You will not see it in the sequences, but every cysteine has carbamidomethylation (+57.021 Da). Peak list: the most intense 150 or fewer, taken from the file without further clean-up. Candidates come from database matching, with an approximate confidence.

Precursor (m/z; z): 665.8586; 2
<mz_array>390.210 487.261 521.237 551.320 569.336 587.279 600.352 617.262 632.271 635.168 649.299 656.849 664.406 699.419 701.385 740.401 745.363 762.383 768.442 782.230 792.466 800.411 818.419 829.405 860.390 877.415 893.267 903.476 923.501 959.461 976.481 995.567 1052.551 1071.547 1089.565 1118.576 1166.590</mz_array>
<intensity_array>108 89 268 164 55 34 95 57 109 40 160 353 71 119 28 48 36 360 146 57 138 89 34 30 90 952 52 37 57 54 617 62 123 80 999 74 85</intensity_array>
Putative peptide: QILVDLQMENK
Confidence: very high
Competing matches: none in contention
Mods: none | Precursor mass error: +4.8 ppm | Bond coverage: 6 of 10 | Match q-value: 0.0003 | Measured neutral mass: 1329.703 Da
Assigned peaks: 521.237 -> y4+; 649.299 -> y5+; 762.383 -> y6+; 877.415 -> y7+; 976.481 -> y8+; 1089.565 -> y9+; 569.336 -> b5+; 632.271 -> y5-NH3+; 745.363 -> y6-NH3+; 860.390 -> y7-NH3+; 959.461 -> y8-NH3+; 1071.547 -> y9-H2O+; 551.320 -> b5-H2O+; 792.466 -> b7-H2O+; 923.501 -> b8-H2O+; 1052.551 -> b9-H2O+; 1166.590 -> b10-H2O+; 656.849 -> precursor-H2O++

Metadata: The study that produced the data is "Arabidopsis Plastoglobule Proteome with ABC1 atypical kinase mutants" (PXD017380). Sample species: Arabidopsis thaliana. Sample conditions: strain: Col-0; time: 2.5 weeks growth; medium: soil, 16 hour photoperiod. The proteins were cleaved with trypsin. Instrument = Q Exactive.